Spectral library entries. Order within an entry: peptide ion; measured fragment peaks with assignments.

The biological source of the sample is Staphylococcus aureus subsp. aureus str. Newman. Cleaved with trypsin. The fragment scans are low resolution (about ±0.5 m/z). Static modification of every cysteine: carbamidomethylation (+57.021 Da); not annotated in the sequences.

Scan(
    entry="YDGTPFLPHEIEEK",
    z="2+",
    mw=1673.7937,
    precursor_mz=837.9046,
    Mz=np.array([240.11, 245.15, 249.16, 276.13, 277.13, 279.15, 314.23, 333.36, 335.35, 336.17, 337.20, 358.39, 373.30, 391.07, 392.23, 401.22, 409.32, 419.19, 426.34, 437.05, 464.26, 465.33, 498.49, 508.36, 516.32, 518.41, 522.91, 543.35, 575.40, 593.43, 595.33, 606.44, 611.35, 619.85, 632.43, 636.51, 647.41, 679.45, 689.82, 690.48, 694.39, 695.36, 698.88, 699.61, 756.22, 766.43, 776.43, 792.66, 793.50, 794.58, 810.59, 819.78, 820.46, 828.96, 863.72, 864.57, 881.52, 882.56, 883.50, 945.59, 949.91, 962.80, 963.57, 974.90, 980.60, 994.70, 1013.95, 1027.62, 1028.72, 1041.70, 1045.59, 1074.64, 1081.55, 1082.69, 1092.65, 1133.70, 1140.60, 1141.69, 1142.68, 1156.72, 1157.63, 1192.70, 1210.57, 1211.82, 1213.70, 1214.57, 1238.73, 1239.78, 1270.83, 1284.80, 1285.77, 1377.82, 1381.85, 1397.89, 1399.02, 1399.84, 1400.90, 1510.97, 1527.91, 1528.95]),
    I=np.array([1, 1, 2, 3, 2, 1, 2, 1, 1, 2, 1, 2, 3, 4, 3, 4, 4, 6, 4, 5, 21, 3, 3, 12, 3, 6, 3, 2, 3, 10, 3, 3, 3, 53, 4, 4, 8, 5, 17, 6, 21, 8, 19, 7, 6, 6, 35, 7, 16, 14, 7, 32, 8, 12, 4, 11, 100, 5, 4, 4, 3, 2, 3, 2, 9, 11, 4, 20, 5, 3, 2, 4, 8, 2, 3, 2, 2, 6, 2, 4, 4, 5, 7, 3, 14, 5, 95, 6, 4, 12, 4, 1, 1, 4, 2, 8, 1, 1, 3, 5]),
    ann=["", "", "", "y2+", "", "", "", "", "", "b3+", "", "", "", "", "", "", "a4+", "b4-H2O+", "", "", "", "", "", "", "b5-H2O+", "y4+", "", "", "", "", "", "", "", "y10++", "", "", "y5+", "", "", "", "", "", "y12++", "", "", "", "b7-H2O+", "", "", "", "", "", "", "precursor-H2O++", "", "y7-NH3+", "y7+", "y7+ iso1", "", "", "", "", "", "", "", "y8+", "", "", "", "", "", "", "", "", "", "", "", "y9+", "y9+ iso1", "", "b10+", "", "", "", "", "", "y10+", "y10+ iso1", "b11+", "", "", "", "", "", "", "b12+", "b12+ iso1", "", "", "b13+"]
)
Estimated confidence: very high

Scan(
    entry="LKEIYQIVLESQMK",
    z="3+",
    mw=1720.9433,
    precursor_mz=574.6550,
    Mz=np.array([169.17, 185.08, 197.20, 202.13, 213.21, 215.14, 230.06, 231.04, 235.14, 240.09, 242.23, 243.16, 260.13, 276.24, 277.14, 278.24, 292.02, 331.98, 349.28, 350.20, 368.21, 377.30, 378.25, 388.32, 389.29, 406.29, 417.87, 430.82, 437.55, 444.71, 459.13, 480.33, 493.20, 494.28, 548.37, 550.89, 556.41, 565.25, 566.03, 599.37, 600.39, 601.42, 617.12, 622.36, 642.16, 653.98, 658.91, 675.58, 702.66, 713.60, 722.81, 735.43, 740.82, 769.54, 770.56, 771.53, 775.48, 788.51, 824.85, 834.50, 859.40, 871.58, 874.65, 888.52, 917.66, 918.65, 919.64, 947.62, 972.79, 986.99, 987.69, 988.81, 989.74, 1001.69, 1016.45, 1018.35, 1100.84, 1116.98, 1267.89]),
    I=np.array([1, 4, 1, 1, 3, 2, 8, 1, 1, 2, 6, 2, 3, 2, 2, 4, 3, 3, 6, 3, 9, 4, 4, 10, 5, 5, 10, 12, 9, 20, 6, 39, 25, 36, 14, 19, 18, 23, 16, 23, 19, 17, 18, 62, 22, 11, 10, 21, 10, 8, 16, 100, 11, 14, 28, 25, 19, 11, 4, 29, 9, 7, 7, 28, 11, 12, 4, 7, 4, 1, 14, 2, 1, 4, 1, 1, 2, 1, 1]),
    ann=["", "", "", "", "", "", "", "", "", "", "b2+", "", "y2-H2O+", "", "", "y2+", "", "", "", "", "y6++", "", "", "b6++ or y3-H2O+", "", "y3+", "y7++", "", "", "b7++", "", "", "y4+", "b8++", "", "b9++", "", "", "", "", "", "", "", "y5+", "", "", "b11++", "", "", "", "b12++", "y6+", "y12++", "", "", "", "b6+", "b13++", "", "y7+", "", "b7-NH3+", "", "b7+", "", "", "", "y8+", "", "", "b8+", "b8+ iso1", "", "", "", "", "b9+", "", ""]
)
Estimated confidence: very high

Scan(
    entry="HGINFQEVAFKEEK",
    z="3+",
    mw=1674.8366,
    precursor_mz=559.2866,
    Mz=np.array([175.11, 183.17, 185.16, 186.23, 195.13, 197.05, 201.12, 202.07, 211.30, 215.14, 218.13, 222.20, 225.90, 227.14, 229.09, 233.18, 234.28, 240.13, 241.06, 243.14, 244.19, 245.19, 246.20, 247.16, 249.20, 258.04, 261.19, 276.18, 285.21, 298.21, 316.43, 326.99, 349.75, 390.44, 393.38, 410.82, 413.24, 414.08, 422.33, 446.21, 458.64, 463.32, 467.18, 473.41, 489.71, 529.12, 532.44, 536.78, 541.44, 547.43, 550.09, 569.33, 586.48, 587.44, 601.54, 644.62, 654.60, 680.52, 692.23, 697.50, 698.52, 699.65, 701.04, 714.72, 715.66, 751.52, 753.62, 763.51, 770.14, 785.57, 793.08, 820.39, 826.45, 827.47, 850.57, 856.55, 891.55, 895.60, 916.59, 925.55, 926.56, 933.83, 970.71, 978.57, 979.69, 986.67, 996.68, 1057.63, 1073.81, 1092.59, 1143.84, 1144.75, 1207.57, 1254.97, 1263.87, 1264.73, 1269.68, 1286.71, 1324.72]),
    I=np.array([3, 3, 2, 4, 3, 3, 4, 1, 2, 2, 2, 2, 4, 1, 1, 3, 3, 8, 1, 6, 3, 2, 2, 2, 4, 8, 6, 17, 8, 5, 7, 8, 47, 12, 31, 26, 15, 34, 19, 60, 32, 20, 43, 35, 66, 25, 32, 33, 100, 61, 96, 23, 24, 15, 15, 17, 21, 38, 24, 23, 94, 35, 96, 38, 33, 56, 27, 23, 33, 27, 31, 17, 39, 19, 22, 17, 26, 12, 9, 11, 8, 9, 9, 17, 16, 4, 8, 2, 2, 2, 4, 6, 1, 4, 2, 2, 1, 1, 1]),
    ann=["", "", "", "", "b2+", "", "", "", "", "", "", "", "", "", "", "", "", "", "", "", "", "", "", "", "", "", "", "y2+", "b5++", "", "", "", "", "", "", "", "", "b7++", "b4+", "", "", "b8++", "", "", "", "", "", "", "", "", "", "b5+", "", "", "", "", "", "y5+", "", "b6+", "", "", "b12++", "", "", "y6+", "", "", "y13++", "", "", "", "b7+", "b7+ iso1", "y7+", "", "", "", "", "b8+", "", "", "", "b9-H2O+", "", "", "b9+", "", "", "", "b10+", "", "", "", "", "", "", "", ""]
)
Estimated confidence: very high

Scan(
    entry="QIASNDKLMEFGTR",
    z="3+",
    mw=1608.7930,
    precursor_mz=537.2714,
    Mz=np.array([172.13, 173.14, 175.01, 196.22, 197.07, 200.11, 205.13, 212.00, 213.17, 214.13, 215.14, 221.13, 222.30, 224.13, 225.11, 227.18, 228.29, 231.13, 239.18, 240.24, 242.22, 243.25, 244.45, 245.19, 249.11, 254.07, 271.14, 272.22, 281.06, 282.05, 291.17, 333.23, 337.95, 352.71, 354.14, 370.56, 417.71, 427.02, 443.19, 450.93, 468.22, 480.25, 491.32, 502.28, 519.38, 520.21, 525.38, 527.96, 586.99, 606.03, 609.33, 611.32, 649.40, 664.44, 665.71, 674.47, 675.68, 684.91, 689.42, 698.30, 739.49, 740.41, 748.05, 774.42, 787.45, 797.20, 802.52, 803.50, 832.38, 834.59, 853.50, 860.48, 901.78, 902.60, 903.61, 926.62, 927.66, 963.59, 981.71, 984.59, 991.38, 1001.90, 1035.69, 1042.67, 1059.66, 1113.71]),
    I=np.array([2, 3, 1, 9, 2, 1, 1, 2, 1, 2, 1, 1, 1, 8, 3, 2, 2, 1, 1, 2, 1, 3, 2, 3, 8, 6, 26, 4, 4, 6, 4, 18, 8, 8, 5, 10, 15, 20, 20, 22, 12, 36, 20, 13, 37, 9, 90, 65, 10, 12, 44, 16, 27, 16, 11, 17, 11, 100, 35, 22, 19, 55, 7, 10, 7, 11, 62, 30, 12, 5, 33, 4, 7, 9, 4, 6, 3, 2, 1, 3, 2, 2, 1, 2, 1, 7]),
    ann=["", "", "", "", "", "", "", "", "", "a2+", "", "", "", "b2-H2O+", "", "", "", "", "", "", "b2+", "", "", "", "", "", "", "", "", "", "", "y3+", "", "", "", "", "", "", "", "", "", "y4+", "y8++", "", "", "", "", "", "", "y10++", "y5+", "b6-H2O+", "y11++", "", "", "", "", "y12++", "", "", "", "y6+", "", "", "", "", "", "", "", "", "y7+", "", "", "", "", "", "", "y8-H2O+", "", "b9-NH3+", "", "", "", "", "", ""]
)
Estimated confidence: very high